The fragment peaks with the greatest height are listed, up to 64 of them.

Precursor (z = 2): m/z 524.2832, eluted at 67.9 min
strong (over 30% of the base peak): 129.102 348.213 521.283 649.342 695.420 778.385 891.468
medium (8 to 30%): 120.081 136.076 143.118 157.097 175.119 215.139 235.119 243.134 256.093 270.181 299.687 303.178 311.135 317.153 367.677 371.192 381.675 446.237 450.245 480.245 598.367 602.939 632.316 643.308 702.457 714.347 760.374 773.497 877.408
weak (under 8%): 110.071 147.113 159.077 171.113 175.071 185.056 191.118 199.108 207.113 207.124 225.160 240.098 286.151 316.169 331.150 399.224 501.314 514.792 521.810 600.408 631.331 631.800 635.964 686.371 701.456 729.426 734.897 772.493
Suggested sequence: GVLEQAFQR (99%)
Explained intensity: 55%; Bonds covered: 7 of 8
Annotated peaks: 120.08 is immonium F; 129.10 is a2; 157.10 is b2; 175.12 is y1; 215.14 is int. LE-28; 243.13 is int. LE; 270.18 is b3; 286.15 is y2-17; 303.18 is y2; 371.19 is int. LEQ; 399.22 is b4; 446.24 is y7^2+; 450.25 is y3; 521.28 is y4; 632.32 is y5-17; 649.34 is y5; 760.37 is y6-18; 778.39 is y6; 891.47 is y7

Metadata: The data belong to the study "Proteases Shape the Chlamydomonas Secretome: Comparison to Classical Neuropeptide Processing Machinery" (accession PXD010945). Source species: Chlamydomonas reinhardtii. Enzyme: trypsin. Acquired on Orbitrap Fusion.